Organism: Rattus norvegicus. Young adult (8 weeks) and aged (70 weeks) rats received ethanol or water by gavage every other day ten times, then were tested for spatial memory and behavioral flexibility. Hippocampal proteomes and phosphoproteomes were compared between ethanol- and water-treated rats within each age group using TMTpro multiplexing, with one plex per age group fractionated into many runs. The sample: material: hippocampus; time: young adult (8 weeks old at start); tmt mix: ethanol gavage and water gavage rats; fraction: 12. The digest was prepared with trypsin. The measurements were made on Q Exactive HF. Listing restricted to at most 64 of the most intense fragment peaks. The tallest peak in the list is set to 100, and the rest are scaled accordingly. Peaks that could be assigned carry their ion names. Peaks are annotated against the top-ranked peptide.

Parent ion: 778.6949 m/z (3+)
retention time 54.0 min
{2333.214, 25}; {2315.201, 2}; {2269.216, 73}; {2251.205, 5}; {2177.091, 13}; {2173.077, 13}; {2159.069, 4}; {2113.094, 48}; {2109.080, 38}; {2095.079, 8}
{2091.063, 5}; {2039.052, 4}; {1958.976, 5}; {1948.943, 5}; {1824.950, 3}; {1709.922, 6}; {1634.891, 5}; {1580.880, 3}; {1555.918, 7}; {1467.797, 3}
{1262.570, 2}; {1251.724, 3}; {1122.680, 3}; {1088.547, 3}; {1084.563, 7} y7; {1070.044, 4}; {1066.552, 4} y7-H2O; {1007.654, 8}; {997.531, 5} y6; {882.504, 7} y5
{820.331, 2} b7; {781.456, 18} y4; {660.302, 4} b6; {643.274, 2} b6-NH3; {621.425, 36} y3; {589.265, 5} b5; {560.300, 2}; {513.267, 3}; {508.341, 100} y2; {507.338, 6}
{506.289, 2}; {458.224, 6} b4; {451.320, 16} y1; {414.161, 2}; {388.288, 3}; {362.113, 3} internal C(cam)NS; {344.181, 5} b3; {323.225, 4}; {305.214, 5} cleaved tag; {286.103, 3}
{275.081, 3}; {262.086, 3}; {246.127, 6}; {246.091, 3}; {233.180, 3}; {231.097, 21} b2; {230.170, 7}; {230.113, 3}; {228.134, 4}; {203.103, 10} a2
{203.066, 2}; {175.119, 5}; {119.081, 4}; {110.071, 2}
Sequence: TELNMAC(cam)NSTQSDTC(cam)LGK(tmtpro)
Reliability: very strong, 99%
Modifications: carbamidomethylation on C7, carbamidomethylation on C15 and a TMTpro tag on K18 | Calculated monoisotopic mass: 2333.0622 Da | Protein match: Voltage-gated potassium channel KCNC2 (Kcnc2, P22462) | Protein positions: 511-528 | Protein's organism: Rattus norvegicus | Measured neutral mass: 2333.063 Da | Residues whose order the peaks leave open: T1-E2, N8-Q11